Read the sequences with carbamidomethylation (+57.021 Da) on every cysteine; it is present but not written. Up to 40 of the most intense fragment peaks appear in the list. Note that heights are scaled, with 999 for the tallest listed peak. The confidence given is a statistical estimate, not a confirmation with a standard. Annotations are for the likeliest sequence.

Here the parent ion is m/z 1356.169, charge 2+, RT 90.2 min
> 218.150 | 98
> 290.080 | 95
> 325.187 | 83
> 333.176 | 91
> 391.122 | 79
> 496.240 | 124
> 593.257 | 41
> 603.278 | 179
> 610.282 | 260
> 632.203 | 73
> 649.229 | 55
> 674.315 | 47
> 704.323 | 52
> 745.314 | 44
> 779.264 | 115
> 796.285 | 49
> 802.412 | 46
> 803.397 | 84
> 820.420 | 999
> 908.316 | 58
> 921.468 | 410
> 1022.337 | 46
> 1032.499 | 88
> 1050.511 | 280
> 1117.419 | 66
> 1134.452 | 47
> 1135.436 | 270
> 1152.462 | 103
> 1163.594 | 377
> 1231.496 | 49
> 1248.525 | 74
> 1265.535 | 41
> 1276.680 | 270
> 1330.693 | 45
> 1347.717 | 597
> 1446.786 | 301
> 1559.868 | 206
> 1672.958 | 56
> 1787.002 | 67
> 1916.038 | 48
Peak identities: {"y7": 820.420, "y12": 1347.717, "y8": 921.468, "y10": 1163.594, "y13": 1446.786, "y9": 1050.511, "y11": 1276.680, "b10-NH3": 1135.436, "y5": 610.282, "y14": 1559.868, "int PINYD": 603.278, "y4": 496.240, "b7-NH3": 779.264, "b10": 1152.462, "y2": 218.150, "b2": 290.080, "y3": 333.176, "y9-H2O": 1032.499, "y7-NH3": 803.397, "int PIN": 325.187, "b11-NH3": 1248.525, "b6-NH3": 632.203, "y16": 1787.002, "b8-NH3": 908.316, "y15": 1672.958, "b6": 649.229, "b7": 796.285, "y17": 1916.038, "int PINYDA": 674.315, "b10-H2O": 1134.452, "y7-H2O": 802.412, "y12-NH3": 1330.693, "b11": 1265.535, "y5-NH3": 593.257}
Sequence: CETSGNFENLLVALLETPINYDAK
Posterior probability: 0.99
Precursor neutral mass: 2710.323 Da | Residues the ladder does not order: C1-E2, T3-N6, P18-I19, A23-K24

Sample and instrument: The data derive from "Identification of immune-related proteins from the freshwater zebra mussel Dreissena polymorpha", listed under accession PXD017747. The material is from Dreissena polymorpha. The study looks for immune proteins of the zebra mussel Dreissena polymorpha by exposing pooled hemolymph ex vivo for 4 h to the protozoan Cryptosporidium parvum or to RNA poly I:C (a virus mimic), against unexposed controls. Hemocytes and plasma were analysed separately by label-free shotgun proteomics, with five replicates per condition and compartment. The sample was digested using trypsin. Note that the instrument was Q Exactive HF.